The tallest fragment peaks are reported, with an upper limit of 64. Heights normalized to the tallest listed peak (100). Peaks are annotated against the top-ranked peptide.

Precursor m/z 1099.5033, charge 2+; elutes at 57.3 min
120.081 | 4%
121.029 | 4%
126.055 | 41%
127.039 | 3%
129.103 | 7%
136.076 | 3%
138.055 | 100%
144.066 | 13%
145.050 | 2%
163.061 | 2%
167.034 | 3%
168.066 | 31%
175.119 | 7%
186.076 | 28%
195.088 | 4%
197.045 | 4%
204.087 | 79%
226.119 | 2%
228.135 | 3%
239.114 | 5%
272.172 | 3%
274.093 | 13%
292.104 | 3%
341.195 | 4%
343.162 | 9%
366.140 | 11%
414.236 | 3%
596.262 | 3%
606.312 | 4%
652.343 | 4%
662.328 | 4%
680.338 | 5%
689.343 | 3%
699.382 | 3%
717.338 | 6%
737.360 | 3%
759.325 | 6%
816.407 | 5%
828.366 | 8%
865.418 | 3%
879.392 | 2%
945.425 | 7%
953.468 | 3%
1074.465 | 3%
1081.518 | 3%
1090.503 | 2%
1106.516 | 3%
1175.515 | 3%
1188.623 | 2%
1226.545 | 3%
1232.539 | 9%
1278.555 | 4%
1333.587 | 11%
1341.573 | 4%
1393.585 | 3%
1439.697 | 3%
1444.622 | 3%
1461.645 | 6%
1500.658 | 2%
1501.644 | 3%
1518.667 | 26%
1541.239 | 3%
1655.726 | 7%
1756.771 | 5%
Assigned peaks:
175.119 y1 +R
596.262 y4 +C[Carbamidomethyl]NF
759.325 y5 +Y
945.425 y7 +SV
1074.465 y8 +E
1175.515 y9 +T
1232.539 y10 +G
1333.587 y11 +T
1461.645 y12 +Q
1518.667 y13 +G
1655.726 y14 +H
828.366 y14(2+)
1756.771 y15 +T
228.135 b3 +GGL
343.162 b4 +D
680.338 b7 +VTH
737.360 b8 +G
865.418 b9 +Q
1444.622 y12-17
1500.658 y13-18
1501.644 y13-17
662.328 b7-18
1106.516 b12-18
652.343 a7
1090.503 prec-18(2+)
120.081 immonium F
136.076 immonium Y
Possible sequences: {"GGLDVTHGQTGTESVYC[Carbamidomethyl]NFR": "firm"}
PTMs: carbamidomethylation on C17
Molecular formula: C92H140N28O33S
Precursor mass error: +2.8 ppm
Matched intensity: 27%
Cleavages seen: 14 of 19
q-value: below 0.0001
Stretches of unproven order: G1-L3, S14-V15, C17-F19

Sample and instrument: The sample: organism: Mus musculus; material: brain; treatment: untreated; extract: MAX glycopeptide enrichment. Proteolysis: trypsin. Data were collected with HCD fragmentation on Orbitrap Fusion Lumos.